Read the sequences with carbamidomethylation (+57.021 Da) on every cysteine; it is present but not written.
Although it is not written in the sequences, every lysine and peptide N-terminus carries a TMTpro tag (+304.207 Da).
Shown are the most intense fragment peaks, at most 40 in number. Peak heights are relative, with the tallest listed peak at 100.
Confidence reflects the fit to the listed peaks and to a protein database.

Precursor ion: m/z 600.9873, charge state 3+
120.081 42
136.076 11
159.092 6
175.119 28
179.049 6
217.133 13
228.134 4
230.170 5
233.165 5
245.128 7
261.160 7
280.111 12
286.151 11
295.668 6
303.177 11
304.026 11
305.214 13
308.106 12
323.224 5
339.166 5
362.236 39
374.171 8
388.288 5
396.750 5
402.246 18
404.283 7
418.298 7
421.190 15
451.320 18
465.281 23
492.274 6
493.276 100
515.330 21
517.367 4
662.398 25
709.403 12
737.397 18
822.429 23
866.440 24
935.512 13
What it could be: {"GMPFELCFLVQR": "99%"}
Modified residues: only the fixed ones
Calculated mass: 1799.9387 Da
Error: +0.7 ppm
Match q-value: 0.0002
Species: Rattus norvegicus
Order not shown by the fragments: P3-F4
Labelled peaks:
mz,ion
493.28,b2
120.08,immonium F
362.24,b1
175.12,y1
662.40,y5
866.44,b5
465.28,a2
822.43,y6
515.33,y4
402.25,y3
737.40,b4
421.19,LCF internal
935.51,y7
305.21,intact tag
217.13,PF-CO internal
280.11,CF-CO internal
308.11,CF internal
709.40,a4
303.18,y2
286.15,y2-NH3
374.17,PFE internal
245.13,PF internal
261.16,FL internal
233.17,FL-CO internal
228.13,VQ internal

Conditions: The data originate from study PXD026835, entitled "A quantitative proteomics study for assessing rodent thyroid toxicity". The sample derives from Rattus norvegicus. Protein cleavage by trypsin. Precursors were fragmented using HCD; instrument: Q Exactive HF.